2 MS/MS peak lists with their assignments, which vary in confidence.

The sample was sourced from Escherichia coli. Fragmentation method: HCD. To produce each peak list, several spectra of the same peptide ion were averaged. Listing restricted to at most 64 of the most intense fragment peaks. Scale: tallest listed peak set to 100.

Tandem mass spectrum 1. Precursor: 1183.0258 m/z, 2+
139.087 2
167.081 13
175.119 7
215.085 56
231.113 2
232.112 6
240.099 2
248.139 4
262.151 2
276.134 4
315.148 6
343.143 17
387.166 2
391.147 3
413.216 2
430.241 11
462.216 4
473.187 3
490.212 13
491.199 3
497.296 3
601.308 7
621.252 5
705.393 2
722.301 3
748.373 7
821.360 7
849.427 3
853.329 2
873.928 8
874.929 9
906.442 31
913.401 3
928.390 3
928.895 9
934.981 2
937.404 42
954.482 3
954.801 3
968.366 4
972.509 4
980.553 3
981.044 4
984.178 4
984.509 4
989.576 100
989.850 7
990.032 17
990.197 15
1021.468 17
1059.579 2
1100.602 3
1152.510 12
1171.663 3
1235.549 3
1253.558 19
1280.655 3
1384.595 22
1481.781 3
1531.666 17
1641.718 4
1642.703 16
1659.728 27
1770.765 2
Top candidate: VAEKMM(ox)QFMTMDGTFGNPASR [weak]; else VAEKM(ox)MQFMTMDGTFGNPASR [weak]
The site of the modification is ambiguous.
Peak assignments under the best match: 175.119 (y1) | 262.151 (y2) | 413.216 (y4-NH3) | 430.241 (y4) | 601.308 (y6) | 748.373 (y7) | 821.360 (y15-H2O²⁺) | 849.427 (y8) | 906.442 (y9) | 1021.468 (y10) | 1152.510 (y11) | 1235.549 (y12-H2O) | 1253.558 (y12) | 1384.595 (y13) | 1531.666 (y14) | 1641.718 (y15-H2O) | 1642.703 (y15-NH3) | 1659.728 (y15)

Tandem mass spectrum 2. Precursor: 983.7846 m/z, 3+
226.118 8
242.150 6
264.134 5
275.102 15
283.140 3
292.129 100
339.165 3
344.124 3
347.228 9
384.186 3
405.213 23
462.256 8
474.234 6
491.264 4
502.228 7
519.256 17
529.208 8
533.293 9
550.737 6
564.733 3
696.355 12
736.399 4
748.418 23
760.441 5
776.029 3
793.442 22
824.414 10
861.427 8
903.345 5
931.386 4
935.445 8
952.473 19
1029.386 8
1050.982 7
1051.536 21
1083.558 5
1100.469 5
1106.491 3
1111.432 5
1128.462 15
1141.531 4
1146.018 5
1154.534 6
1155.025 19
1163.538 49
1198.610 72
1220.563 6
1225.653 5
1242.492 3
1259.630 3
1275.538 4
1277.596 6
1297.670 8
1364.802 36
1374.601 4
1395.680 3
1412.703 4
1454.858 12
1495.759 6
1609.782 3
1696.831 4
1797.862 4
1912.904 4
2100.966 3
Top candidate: YQLNPQGM(cam)DTSNMDVFVQQYADTVK [weak]; else YQLNPQGMDTSNM(cam)DVFVQQYADTVK [very weak]; else YQLNPQGMD(cam)TSNMDVFVQQYADTVK [very weak]
The site of the modification is ambiguous.
Peak assignments under the best match: 226.118 (internal PQ) | 242.150 (internal QL) | 264.134 (a2) | 275.102 (b2-NH3) | 283.140 (internal PQG) | 292.129 (b2) | 347.228 (y3) | 405.213 (b3) | 462.256 (y4) | 491.264 (a4) | 502.228 (b4-NH3) | 519.256 (b4) | 533.293 (y5) | 696.355 (y6) | 824.414 (y7) | 935.445 (y8-NH3) | 952.473 (y8) | 1051.536 (y9) | 1198.610 (y10) | 1275.538 (b11-NH3) | 1297.670 (y11) | 1395.680 (y12-NH3) | 1412.703 (y12)